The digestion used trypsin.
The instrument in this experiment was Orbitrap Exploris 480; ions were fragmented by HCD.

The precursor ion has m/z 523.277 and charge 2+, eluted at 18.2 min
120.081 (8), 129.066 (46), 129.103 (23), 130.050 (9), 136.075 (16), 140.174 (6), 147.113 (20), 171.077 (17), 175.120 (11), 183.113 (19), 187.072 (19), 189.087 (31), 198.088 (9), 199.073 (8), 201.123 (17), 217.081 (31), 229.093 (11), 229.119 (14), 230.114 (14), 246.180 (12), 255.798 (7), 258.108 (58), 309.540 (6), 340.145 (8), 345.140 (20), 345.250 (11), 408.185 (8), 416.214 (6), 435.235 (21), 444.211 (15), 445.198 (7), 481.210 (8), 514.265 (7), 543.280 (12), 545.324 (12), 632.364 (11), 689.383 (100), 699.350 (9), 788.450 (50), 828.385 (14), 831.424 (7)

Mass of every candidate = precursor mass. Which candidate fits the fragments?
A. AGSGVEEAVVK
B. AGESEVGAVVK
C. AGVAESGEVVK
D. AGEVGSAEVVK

D, namely AGEVGSAEVVK.

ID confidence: secure
Peaks accounted for: {"147.113": "y1", "246.180": "y2", "345.250": "y3", "545.324": "y5", "632.364": "y6", "689.383": "y7", "788.450": "y8", "129.066": "b2", "258.108": "b3", "129.103": "y1-H2O", "230.114": "a3", "187.072": "int GE", "201.123": "int EV-CO", "229.119": "int EV", "345.140": "int GSAE"}